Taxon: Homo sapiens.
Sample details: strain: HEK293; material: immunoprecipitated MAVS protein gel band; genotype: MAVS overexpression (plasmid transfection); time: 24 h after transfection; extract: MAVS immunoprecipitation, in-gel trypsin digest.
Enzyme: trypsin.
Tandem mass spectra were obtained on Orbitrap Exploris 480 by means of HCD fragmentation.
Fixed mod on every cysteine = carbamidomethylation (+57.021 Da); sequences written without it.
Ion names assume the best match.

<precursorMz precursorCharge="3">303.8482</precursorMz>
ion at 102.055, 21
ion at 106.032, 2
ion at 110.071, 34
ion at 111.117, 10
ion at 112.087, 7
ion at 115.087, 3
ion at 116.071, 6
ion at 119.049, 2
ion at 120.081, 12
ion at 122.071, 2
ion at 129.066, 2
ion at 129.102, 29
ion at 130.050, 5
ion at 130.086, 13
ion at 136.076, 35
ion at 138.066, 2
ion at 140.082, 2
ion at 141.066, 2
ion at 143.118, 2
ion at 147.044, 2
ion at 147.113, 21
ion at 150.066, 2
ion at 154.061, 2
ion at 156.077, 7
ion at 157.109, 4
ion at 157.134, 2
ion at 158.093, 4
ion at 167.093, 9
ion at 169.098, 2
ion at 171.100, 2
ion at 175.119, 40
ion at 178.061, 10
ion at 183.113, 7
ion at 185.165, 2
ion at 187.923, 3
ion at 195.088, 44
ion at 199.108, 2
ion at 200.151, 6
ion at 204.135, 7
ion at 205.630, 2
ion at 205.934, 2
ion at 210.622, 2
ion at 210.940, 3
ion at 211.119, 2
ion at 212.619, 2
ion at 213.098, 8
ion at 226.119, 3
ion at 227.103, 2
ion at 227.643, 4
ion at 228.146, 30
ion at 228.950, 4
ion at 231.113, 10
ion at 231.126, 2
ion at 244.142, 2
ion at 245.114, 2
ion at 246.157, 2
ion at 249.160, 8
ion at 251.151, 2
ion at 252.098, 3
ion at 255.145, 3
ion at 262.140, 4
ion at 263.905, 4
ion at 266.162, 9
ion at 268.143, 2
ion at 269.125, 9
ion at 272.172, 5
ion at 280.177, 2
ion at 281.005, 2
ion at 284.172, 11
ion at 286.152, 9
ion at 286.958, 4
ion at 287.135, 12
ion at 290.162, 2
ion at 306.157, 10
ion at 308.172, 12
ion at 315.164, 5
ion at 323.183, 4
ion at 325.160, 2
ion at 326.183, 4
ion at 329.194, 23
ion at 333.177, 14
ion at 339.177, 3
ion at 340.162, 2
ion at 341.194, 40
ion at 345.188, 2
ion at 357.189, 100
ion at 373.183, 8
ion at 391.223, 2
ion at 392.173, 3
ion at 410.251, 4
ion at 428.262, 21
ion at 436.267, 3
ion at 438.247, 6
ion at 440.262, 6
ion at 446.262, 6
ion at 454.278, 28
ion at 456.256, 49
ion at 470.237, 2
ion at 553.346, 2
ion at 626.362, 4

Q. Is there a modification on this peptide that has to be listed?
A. No, none to report.

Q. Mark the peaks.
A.
y1 +K: 147.113
y2 +H: 284.172
y3 +G: 341.194
y3^2+: 171.100
y4 +L: 454.278
y4^2+: 227.643
y5 +V: 553.346
b2 +RA: 228.146
b3 +E: 357.189
b4 +V: 456.256
b6 +LG: 626.362
y1-H2O: 129.102
y1-NH3: 130.086
y2-H2O: 266.162
y3-H2O: 323.183
y4-H2O: 436.267
b2-NH3: 211.119
b3-H2O: 339.177
b3-NH3: 340.162
b4-H2O: 438.247
a2: 200.151
a3: 329.194
a4: 428.262
int. GH-CO: 167.093
int. GH: 195.088
int. LGH: 308.172
immonium E: 102.055
immonium H: 110.071
immonium R-NH3: 112.087

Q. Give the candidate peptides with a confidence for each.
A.
1. RAEVLGHK (confidence 99%)